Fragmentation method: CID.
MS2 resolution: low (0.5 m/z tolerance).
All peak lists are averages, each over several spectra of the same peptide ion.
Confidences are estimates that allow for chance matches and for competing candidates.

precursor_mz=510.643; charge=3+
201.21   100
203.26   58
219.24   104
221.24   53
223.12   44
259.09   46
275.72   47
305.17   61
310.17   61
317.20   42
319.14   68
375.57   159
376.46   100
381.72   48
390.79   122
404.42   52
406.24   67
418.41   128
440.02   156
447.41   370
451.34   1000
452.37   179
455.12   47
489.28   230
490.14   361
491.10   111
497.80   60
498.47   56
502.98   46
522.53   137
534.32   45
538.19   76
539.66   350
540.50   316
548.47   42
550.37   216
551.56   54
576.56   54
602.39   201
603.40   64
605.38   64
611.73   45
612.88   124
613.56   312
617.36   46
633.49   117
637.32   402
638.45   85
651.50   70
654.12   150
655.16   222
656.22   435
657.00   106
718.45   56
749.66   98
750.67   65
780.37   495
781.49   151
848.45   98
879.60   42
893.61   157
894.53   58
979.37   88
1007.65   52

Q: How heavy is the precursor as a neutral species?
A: 1528.907 Da, calculated as (m/z − 1.00728) × 3.

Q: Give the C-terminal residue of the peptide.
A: Lysine, symbol K.

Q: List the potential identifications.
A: [iTRAQ8plex]-LASGFLEGK[iTRAQ8plex]
ID confidence: confident
Alternatives: n/a

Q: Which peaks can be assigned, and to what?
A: {"b4++": 317.20, "y4++": 375.57, "b5++": 390.79, "b1+": 418.41, "b6++": 447.41, "y1+": 451.34, "y1+ isotope": 452.37, "b2+": 489.28, "b3+": 576.56, "b4+": 633.49, "y3+": 637.32, "y3+ isotope": 638.45, "b5+": 780.37, "b5+ isotope": 781.49, "b6+": 893.61, "b6+ isotope": 894.53}